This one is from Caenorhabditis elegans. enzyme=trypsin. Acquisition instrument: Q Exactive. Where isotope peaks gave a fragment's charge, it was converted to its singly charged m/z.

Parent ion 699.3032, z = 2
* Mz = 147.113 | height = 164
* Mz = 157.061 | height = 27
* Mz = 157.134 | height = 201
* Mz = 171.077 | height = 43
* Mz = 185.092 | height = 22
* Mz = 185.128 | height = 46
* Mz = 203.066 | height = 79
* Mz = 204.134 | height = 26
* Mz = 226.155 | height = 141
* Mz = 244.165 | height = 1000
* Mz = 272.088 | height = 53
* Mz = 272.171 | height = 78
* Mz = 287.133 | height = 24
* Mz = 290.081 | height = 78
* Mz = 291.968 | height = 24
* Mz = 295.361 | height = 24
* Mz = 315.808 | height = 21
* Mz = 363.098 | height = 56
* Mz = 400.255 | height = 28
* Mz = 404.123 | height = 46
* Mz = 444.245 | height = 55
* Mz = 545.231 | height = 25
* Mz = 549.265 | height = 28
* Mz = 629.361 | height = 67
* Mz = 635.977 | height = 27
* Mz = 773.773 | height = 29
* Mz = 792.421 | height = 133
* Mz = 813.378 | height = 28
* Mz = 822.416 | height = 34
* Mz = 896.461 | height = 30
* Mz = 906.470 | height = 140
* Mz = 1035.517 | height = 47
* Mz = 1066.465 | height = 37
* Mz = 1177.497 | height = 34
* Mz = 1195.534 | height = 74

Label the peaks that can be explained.
y1 +K 147.113
y2 +P 244.165
y4 +GV 400.255
y6 +TQ 629.361
y7 +Y 792.421
y8 +N 906.470
y9 +E 1035.517
y10 +C(+57.02) 1195.534
b2 +SD 203.066
b3 +C(+57.02) 363.098
y2-H2O 226.155
int(TQG) 287.133
int(C(+57.02)E) 290.081
int(C(+57.02)EN) 404.123

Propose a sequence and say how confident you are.
SDC(+57.02)ENYTQGVPK
Reliability: secure, 99%

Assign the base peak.
m/z 244.165 is identified as y2, representing the last 2 residues (PK), charge 1+.

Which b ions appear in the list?
b2 and b3.